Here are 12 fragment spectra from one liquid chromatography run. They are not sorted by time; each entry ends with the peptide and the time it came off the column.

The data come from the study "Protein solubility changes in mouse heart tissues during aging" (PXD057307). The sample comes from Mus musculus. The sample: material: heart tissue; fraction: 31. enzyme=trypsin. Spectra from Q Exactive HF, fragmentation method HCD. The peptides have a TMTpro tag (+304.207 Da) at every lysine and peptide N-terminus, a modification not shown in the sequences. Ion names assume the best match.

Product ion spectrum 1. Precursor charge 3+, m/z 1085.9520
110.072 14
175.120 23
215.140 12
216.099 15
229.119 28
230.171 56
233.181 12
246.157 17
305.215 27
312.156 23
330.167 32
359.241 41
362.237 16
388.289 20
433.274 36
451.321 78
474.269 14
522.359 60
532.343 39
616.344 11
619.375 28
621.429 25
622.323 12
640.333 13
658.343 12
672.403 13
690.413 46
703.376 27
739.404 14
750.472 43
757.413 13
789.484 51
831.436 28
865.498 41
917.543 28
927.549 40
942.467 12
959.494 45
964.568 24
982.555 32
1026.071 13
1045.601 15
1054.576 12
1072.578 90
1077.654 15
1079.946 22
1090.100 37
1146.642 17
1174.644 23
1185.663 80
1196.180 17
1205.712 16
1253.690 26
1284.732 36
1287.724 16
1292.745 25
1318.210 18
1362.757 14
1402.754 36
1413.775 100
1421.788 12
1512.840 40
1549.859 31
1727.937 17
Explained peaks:
  451.32 y1
  522.36 y2
  621.43 y3
  750.47 y4
  865.50 y5
  964.57 y6
  1077.65 y7
  1205.71 y9
  1292.75 y10
  1421.79 y11
  927.55 y12^2
  1362.76 y20^2
  362.24 b1
  433.27 b2
  532.34 b3
  619.38 b4
  690.41 b5
  789.48 b6
  917.54 b7
  1045.60 b8
  1174.64 b9
  1287.72 b10
  1402.75 b11
  982.56 b13^2
  1026.07 b14^2
  1054.58 b15^2
  1090.10 b16^2
  1146.64 b17^2
  1196.18 b18^2
  1253.69 b19^2
  1318.21 b20^2
  474.27 y6-17^2
  672.40 b5-18
  1079.95 precursor-18^3
  216.10 internal SGA
  229.12 internal LD
  305.22 cleaved tag
Best candidate: GAVSAVQQELDKESGALVDEVAK (confidence 99%)
RT: 91.6 min

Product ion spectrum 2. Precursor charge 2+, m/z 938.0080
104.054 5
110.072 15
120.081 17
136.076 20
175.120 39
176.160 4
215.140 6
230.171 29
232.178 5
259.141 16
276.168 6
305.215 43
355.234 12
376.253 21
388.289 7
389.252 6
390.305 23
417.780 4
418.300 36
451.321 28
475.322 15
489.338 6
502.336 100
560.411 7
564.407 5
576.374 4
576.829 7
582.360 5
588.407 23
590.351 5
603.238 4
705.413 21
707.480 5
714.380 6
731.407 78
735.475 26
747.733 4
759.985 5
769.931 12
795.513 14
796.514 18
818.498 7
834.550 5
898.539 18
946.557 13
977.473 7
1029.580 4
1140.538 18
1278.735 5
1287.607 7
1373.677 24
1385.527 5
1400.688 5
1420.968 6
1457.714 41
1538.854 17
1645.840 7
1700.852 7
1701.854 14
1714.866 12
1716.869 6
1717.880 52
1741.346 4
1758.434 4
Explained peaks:
  175.12 y1
  276.17 y2
  389.25 y3
  502.34 y4
  731.41 y6
  977.47 y8
  1140.54 y9
  1287.61 y10
  1400.69 y11
  1457.71 y12
  418.30 b1
  475.32 b2
  588.41 b3
  735.48 b4
  898.54 b5
  1029.58 b6
  1373.68 b9
  259.14 y2-17
  714.38 y6-17
  390.31 a1
  560.41 a3
  707.48 a4
  215.14 internal IT
  104.05 imm M
  120.08 imm F
  136.08 imm Y
  305.22 cleaved tag
Best candidate: IGLFYMDNDLITR (confidence 99%)
RT: 79.2 min

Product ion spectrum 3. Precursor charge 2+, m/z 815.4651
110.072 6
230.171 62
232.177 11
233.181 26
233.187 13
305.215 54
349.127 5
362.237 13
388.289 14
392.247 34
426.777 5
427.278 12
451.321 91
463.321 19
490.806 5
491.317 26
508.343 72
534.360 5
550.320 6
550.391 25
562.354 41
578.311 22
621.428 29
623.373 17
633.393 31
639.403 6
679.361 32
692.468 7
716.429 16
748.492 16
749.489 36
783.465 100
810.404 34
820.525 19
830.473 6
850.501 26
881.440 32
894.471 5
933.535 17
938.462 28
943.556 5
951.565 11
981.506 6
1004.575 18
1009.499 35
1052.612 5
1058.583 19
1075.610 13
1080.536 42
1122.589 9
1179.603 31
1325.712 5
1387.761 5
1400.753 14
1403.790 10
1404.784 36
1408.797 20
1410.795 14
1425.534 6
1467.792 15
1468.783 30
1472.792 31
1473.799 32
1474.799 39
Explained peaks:
  451.32 y1
  550.39 y2
  621.43 y3
  692.47 y4
  749.49 y5
  820.53 y6
  951.57 y7
  1052.61 y8
  362.24 b1
  578.31 b3
  679.36 b4
  810.40 b5
  881.44 b6
  938.46 b7
  1009.50 b8
  1080.54 b9
  1179.60 b10
  550.32 a3
  981.51 a8
  305.22 cleaved tag
Best candidate: GSETMAGAAVK (confidence 99%)
RT: 22.9 min

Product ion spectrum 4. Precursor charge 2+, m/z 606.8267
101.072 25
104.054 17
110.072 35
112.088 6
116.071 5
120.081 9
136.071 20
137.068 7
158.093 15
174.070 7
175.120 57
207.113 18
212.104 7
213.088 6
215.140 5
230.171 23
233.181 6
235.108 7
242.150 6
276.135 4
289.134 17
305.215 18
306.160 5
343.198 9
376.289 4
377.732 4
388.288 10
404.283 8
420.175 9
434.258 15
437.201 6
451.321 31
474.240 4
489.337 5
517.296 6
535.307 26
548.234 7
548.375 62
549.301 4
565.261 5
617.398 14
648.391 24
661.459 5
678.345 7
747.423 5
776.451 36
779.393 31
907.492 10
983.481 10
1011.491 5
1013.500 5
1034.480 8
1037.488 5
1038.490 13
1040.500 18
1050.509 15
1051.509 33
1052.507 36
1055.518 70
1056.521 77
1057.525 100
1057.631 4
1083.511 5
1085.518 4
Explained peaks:
  175.12 y1
  306.16 y2
  437.20 y3
  565.26 y4
  678.35 y5
  779.39 y6
  434.26 b1
  535.31 b2
  648.39 b3
  776.45 b4
  907.49 b5
  158.09 y1-17
  289.13 y2-17
  420.18 y3-17
  548.23 y4-17
  517.30 b2-18
  343.20 internal TLQ
  474.24 internal TLQM
  101.07 imm Q
  104.05 imm M
  112.09 imm R-17
  305.22 cleaved tag
Best candidate: ETLQMMR (confidence 99%)
RT: 24.5 min

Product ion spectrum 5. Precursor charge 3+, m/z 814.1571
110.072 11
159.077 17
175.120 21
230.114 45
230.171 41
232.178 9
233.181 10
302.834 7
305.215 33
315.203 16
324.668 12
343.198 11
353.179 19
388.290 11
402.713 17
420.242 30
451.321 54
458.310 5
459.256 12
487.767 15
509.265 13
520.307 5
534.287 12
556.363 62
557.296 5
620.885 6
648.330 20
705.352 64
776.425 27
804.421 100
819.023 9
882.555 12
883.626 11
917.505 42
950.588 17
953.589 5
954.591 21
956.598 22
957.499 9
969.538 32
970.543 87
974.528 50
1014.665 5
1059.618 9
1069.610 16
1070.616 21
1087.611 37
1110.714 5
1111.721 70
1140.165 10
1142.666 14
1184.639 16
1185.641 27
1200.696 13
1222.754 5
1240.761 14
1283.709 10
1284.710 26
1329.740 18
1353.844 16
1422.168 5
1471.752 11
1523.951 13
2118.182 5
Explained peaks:
  451.32 y1
  883.63 y2
  1014.67 y3
  1111.72 y4
  556.36 y4^2
  1240.76 y5
  620.89 y5^2
  1353.84 y6
  1523.95 y8
  819.02 y9^2
  420.24 b1
  534.29 b2
  648.33 b3
  705.35 b4
  804.42 b5
  917.51 b6
  974.53 b7
  1087.61 b8
  1200.70 b9
  1329.74 b10
  1222.75 y5-18
  957.50 b7-17
  1069.61 b8-18
  776.43 a5
  1059.62 a8
  305.22 cleaved tag
  1070.62 b8-18 iso1
Best candidate: DNNGVIGLLEPMKK (confidence 99%)
RT: 59.9 min

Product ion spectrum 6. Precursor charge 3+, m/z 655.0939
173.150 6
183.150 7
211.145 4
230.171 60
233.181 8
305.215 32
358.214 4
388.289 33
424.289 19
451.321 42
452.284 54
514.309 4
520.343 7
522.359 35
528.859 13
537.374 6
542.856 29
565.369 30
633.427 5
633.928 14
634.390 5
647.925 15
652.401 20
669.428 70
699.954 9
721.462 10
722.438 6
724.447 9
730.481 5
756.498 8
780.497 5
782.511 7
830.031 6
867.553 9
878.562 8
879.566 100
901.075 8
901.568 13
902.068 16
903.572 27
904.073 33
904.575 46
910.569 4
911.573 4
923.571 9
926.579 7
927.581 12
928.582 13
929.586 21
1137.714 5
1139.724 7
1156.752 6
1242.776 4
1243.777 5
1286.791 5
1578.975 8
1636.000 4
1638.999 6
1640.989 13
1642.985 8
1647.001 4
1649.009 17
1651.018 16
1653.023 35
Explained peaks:
  451.32 y1
  522.36 y2
  669.43 y3
  782.51 y4
  879.57 y5
  699.95 y7^2
  756.50 y8^2
  452.28 b1
  565.37 b2
  652.40 b3
  542.86 b4^2
  647.93 b6^2
  721.46 b7^2
  634.39 b3-18
  424.29 a1
  537.37 a2
  183.15 internal PI-28
  211.15 internal PI
  358.21 internal PIF
  520.34 internal SK
  633.43 internal LSK
  730.48 internal LSKP
  305.22 cleaved tag
Best candidate: FLSKPIFAK (confidence 99%)
RT: 57.5 min

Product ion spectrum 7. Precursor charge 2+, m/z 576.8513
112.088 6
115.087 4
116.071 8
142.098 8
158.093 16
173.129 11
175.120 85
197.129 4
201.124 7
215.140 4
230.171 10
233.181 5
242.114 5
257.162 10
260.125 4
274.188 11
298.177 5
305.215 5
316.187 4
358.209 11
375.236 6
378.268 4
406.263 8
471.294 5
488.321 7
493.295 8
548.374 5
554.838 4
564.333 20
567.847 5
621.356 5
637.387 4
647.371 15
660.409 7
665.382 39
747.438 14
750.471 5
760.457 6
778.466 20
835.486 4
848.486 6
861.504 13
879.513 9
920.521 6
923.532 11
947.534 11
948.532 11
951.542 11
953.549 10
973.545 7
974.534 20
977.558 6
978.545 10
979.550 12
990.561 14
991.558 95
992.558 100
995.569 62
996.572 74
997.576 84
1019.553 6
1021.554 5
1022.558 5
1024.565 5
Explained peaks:
  175.12 y1
  274.19 y2
  375.24 y3
  488.32 y4
  660.41 y6
  747.44 y7
  406.26 b1
  493.30 b2
  564.33 b3
  665.38 b4
  778.47 b5
  879.51 b6
  158.09 y1-17
  257.16 y2-17
  358.21 y3-17
  471.29 y4-17
  647.37 b4-18
  760.46 b5-18
  861.50 b6-18
  378.27 a1
  637.39 a4
  750.47 a5
  567.85 precursor-18^2
  242.11 internal SAT-18
  260.13 internal SAT
  298.18 internal TLT-18
  316.19 internal TLT
  112.09 imm R-17
  305.22 cleaved tag
Best candidate: TSATLTVR (confidence 99%)
RT: 14.6 min

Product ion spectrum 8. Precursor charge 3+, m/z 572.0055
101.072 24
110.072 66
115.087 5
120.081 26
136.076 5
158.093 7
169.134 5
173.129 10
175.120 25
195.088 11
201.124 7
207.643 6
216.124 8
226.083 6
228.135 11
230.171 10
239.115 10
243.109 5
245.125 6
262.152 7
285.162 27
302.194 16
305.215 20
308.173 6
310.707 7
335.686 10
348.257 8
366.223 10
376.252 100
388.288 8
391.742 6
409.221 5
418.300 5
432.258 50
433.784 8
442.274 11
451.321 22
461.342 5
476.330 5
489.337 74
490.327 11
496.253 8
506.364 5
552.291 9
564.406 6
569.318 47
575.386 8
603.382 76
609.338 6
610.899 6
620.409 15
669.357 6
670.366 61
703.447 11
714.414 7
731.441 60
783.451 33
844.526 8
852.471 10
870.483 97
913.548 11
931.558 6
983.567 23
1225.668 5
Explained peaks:
  175.12 y1
  262.15 y2
  432.26 y4
  569.32 y5
  285.16 y5^2
  670.37 y6
  335.69 y6^2
  783.45 y7
  870.48 y8
  983.57 y9
  1225.67 y11
  376.25 b1
  489.34 b2
  603.38 b3
  731.44 b4
  844.53 b5
  931.56 b6
  158.09 y1-17
  245.13 y2-17
  552.29 y5-17
  852.47 y8-18
  714.41 b4-17
  913.55 b6-18
  348.26 a1
  461.34 a2
  575.39 a3
  703.45 a4
  173.13 internal LS-28
  195.09 internal HG
  201.12 internal LS
  228.14 internal LN
  239.12 internal TH
  243.11 internal NQ
  308.17 internal HGL
  409.22 internal LTHG
  101.07 imm Q
  110.07 imm H
  305.22 cleaved tag
Best candidate: ALNQLSLTHGLSR (confidence 99%)
RT: 36.3 min

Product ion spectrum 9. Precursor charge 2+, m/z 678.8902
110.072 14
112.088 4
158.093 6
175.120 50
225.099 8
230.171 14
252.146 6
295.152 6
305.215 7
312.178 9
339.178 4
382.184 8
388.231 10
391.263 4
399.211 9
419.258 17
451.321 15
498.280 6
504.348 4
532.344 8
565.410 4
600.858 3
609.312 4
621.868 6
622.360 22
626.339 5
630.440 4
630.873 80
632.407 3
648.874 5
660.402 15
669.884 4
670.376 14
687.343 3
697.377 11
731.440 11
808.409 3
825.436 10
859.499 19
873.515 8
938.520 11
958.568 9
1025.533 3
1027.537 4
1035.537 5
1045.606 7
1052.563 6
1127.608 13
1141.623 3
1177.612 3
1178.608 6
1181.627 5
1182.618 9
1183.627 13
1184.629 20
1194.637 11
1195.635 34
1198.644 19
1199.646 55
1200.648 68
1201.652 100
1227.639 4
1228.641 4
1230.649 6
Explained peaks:
  175.12 y1
  312.18 y2
  399.21 y3
  498.28 y4
  626.34 y5
  697.38 y6
  825.44 y7
  938.52 y8
  419.26 b1
  532.34 b2
  660.40 b3
  731.44 b4
  859.50 b5
  958.57 b6
  1045.61 b7
  158.09 y1-17
  295.15 y2-17
  382.18 y3-17
  609.31 y5-17
  808.41 y7-17
  391.26 a1
  504.35 a2
  632.41 a3
  669.88 precursor-18^2
  670.38 precursor-17^2
  110.07 imm H
  112.09 imm R-17
  305.22 cleaved tag
Best candidate: NLQAQVSHR (confidence 99%)
RT: 9.0 min

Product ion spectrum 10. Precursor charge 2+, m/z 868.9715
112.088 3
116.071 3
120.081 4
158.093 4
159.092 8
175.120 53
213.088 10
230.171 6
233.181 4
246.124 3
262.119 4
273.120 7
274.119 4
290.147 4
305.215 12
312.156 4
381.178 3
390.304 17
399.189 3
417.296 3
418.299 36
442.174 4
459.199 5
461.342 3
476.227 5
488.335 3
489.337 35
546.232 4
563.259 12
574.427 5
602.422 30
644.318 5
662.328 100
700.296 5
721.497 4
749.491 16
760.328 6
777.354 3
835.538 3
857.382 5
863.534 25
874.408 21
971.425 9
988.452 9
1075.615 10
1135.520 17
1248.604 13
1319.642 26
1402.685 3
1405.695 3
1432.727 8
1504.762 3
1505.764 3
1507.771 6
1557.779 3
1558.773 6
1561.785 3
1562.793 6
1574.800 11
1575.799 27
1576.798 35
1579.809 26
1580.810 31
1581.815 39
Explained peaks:
  175.12 y1
  290.15 y2
  476.23 y3
  563.26 y4
  662.33 y5
  777.35 y6
  874.41 y7
  988.45 y8
  1135.52 y9
  1248.60 y10
  1319.64 y11
  418.30 b1
  489.34 b2
  602.42 b3
  749.49 b4
  863.53 b5
  1075.62 b7
  158.09 y1-17
  273.12 y2-17
  459.20 y3-17
  546.23 y4-17
  644.32 y5-18
  760.33 y6-17
  857.38 y7-17
  971.43 y8-17
  390.30 a1
  461.34 a2
  574.43 a3
  721.50 a4
  835.54 a5
  213.09 internal PD
  246.12 internal SW-28
  262.12 internal FN
  274.12 internal SW
  312.16 internal PDV
  399.19 internal PDVS
  700.30 internal PDVSWD
  112.09 imm R-17
  120.08 imm F
  159.09 imm W
  305.22 cleaved tag
Best candidate: LALFNPDVSWDR (confidence 99%)
RT: 72.6 min

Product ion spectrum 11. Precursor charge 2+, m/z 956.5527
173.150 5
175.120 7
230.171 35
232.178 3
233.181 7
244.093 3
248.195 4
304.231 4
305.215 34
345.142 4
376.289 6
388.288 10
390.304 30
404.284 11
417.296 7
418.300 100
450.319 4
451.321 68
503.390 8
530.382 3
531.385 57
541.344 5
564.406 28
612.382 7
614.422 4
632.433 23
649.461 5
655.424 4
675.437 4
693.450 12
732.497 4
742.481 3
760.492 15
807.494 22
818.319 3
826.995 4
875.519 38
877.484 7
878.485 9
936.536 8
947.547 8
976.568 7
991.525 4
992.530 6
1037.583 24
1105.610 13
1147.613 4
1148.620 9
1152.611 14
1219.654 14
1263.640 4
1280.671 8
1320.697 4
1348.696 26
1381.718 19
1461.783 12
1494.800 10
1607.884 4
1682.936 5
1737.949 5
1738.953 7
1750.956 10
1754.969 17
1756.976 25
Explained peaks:
  451.32 y1
  564.41 y2
  693.45 y3
  807.49 y4
  936.54 y5
  1037.58 y6
  1152.61 y7
  1280.67 y8
  1381.72 y9
  1494.80 y10
  418.30 b1
  531.39 b2
  632.43 b3
  760.49 b4
  875.52 b5
  976.57 b6
  1105.61 b7
  1219.65 b8
  1348.70 b9
  1461.78 b10
  675.44 y3-18
  1263.64 y8-17
  614.42 b3-18
  742.48 b4-18
  390.30 a1
  503.39 a2
  732.50 a4
  1320.70 a9
  947.55 precursor-18^2
  244.09 internal QD
  345.14 internal TQD
  305.22 cleaved tag
Best candidate: LITQDTENELK (confidence 99%)
RT: 44.7 min

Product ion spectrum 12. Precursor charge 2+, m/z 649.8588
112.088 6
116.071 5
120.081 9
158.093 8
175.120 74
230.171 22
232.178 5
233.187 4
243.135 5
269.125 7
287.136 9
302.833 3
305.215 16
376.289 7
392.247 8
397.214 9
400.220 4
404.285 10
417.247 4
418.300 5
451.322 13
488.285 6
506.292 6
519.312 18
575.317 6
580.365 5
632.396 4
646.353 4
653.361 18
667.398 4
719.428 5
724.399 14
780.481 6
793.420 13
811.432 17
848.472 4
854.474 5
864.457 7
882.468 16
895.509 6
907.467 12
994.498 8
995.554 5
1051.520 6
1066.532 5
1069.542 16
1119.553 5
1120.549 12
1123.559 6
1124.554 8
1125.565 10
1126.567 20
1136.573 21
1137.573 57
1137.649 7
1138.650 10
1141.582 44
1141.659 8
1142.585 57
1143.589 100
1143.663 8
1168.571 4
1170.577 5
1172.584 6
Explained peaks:
  175.12 y1
  417.25 y3
  488.29 y4
  575.32 y5
  646.35 y6
  793.42 y7
  397.21 y7^2
  907.47 y9
  392.25 b1
  506.29 b3
  653.36 b4
  724.40 b5
  811.43 b6
  882.47 b7
  995.55 b8
  158.09 y1-17
  287.14 y2-17
  400.22 y3-17
  864.46 b7-18
  854.47 a7
  112.09 imm R-17
  120.08 imm F
  305.22 cleaved tag
Best candidate: SGGFASALER (confidence 99%)
RT: 27.5 min